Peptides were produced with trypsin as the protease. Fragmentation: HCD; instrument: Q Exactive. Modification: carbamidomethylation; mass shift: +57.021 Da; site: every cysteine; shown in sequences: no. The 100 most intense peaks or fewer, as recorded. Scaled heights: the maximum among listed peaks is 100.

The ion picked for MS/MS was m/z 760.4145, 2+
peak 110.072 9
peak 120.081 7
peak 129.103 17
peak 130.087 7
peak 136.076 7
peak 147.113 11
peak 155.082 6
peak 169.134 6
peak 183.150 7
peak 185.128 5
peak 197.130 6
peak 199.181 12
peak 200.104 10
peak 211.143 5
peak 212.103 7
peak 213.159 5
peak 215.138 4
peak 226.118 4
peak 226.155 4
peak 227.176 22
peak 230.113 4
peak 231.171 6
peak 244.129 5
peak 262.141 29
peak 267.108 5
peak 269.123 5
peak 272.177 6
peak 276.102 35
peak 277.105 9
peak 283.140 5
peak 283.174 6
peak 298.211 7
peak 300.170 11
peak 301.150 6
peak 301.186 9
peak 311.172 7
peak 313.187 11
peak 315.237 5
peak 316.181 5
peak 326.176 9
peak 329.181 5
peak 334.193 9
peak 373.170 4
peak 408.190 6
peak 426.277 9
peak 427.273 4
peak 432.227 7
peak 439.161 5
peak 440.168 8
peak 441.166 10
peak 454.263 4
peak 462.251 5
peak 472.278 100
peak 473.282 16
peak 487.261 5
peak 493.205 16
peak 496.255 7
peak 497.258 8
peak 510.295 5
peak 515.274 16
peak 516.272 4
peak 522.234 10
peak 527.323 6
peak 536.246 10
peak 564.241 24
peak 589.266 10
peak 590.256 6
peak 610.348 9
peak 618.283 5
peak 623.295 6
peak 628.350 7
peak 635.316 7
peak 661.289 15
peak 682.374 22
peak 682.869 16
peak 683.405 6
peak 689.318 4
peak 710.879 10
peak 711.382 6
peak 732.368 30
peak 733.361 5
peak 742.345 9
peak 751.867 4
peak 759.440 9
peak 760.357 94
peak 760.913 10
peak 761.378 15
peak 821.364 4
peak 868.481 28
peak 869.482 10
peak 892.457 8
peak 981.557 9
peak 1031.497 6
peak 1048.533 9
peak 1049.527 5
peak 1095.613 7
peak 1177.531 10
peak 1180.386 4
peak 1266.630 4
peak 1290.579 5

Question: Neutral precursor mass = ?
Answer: The m/z less the proton mass (1.00728), all multiplied by 2, is 1518.814 Da.

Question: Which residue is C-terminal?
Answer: Lysine, written K.

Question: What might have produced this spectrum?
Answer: VGPGNNLGEPIPIDK 0.99

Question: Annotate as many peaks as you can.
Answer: 129.103 a2 | 130.087 y1-NH3 | 147.113 y1 | 212.103 internal GPG | 226.155 a3 | 244.129 y2-H2O | 262.141 y2 | 269.123 internal PGN | 311.172 b4 | 408.190 b5-NH3 | 454.263 y4-H2O | 472.278 y4 | 473.282 y4 iso1 | 496.255 internal PGNNL | 522.234 b6-NH3 | 635.316 b7-NH3 | 682.374 y13++ | 710.879 y14++ | 711.382 y14++ iso1 | 868.481 y8 | 869.482 y8 iso1 | 981.557 y9 | 1048.533 b11 | 1049.527 b11 iso1 | 1095.613 y10

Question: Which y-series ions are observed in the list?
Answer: y1, y2, y4, y8, y9, y10, y13 and y14.